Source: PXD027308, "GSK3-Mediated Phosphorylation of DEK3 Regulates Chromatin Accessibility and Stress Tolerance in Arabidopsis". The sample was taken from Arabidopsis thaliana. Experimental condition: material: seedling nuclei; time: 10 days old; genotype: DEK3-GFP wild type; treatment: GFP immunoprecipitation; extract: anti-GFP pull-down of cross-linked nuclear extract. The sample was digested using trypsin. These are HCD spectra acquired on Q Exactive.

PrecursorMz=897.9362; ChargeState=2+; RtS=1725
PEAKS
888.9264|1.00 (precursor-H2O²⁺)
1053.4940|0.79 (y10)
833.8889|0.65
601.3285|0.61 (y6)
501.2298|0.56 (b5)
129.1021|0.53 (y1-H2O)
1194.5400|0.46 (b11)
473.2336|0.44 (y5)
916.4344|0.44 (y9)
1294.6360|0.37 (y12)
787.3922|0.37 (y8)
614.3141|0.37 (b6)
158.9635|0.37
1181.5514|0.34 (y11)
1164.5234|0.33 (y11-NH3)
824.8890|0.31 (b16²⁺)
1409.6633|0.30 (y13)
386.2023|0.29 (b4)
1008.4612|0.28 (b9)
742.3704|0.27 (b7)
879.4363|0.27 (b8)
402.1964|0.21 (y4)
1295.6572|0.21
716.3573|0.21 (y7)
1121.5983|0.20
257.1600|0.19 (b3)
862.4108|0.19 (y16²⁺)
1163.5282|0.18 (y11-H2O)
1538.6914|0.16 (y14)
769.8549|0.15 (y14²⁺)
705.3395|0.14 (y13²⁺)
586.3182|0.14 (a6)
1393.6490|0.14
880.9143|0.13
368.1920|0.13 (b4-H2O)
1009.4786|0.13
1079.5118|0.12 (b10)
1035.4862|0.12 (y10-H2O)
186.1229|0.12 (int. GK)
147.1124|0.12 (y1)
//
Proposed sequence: AGKEDIQHEADKAN[-17.0265]GTK
Confidence: moderate
Next best: none in contention
Precursor neutral mass: 1793.858 Da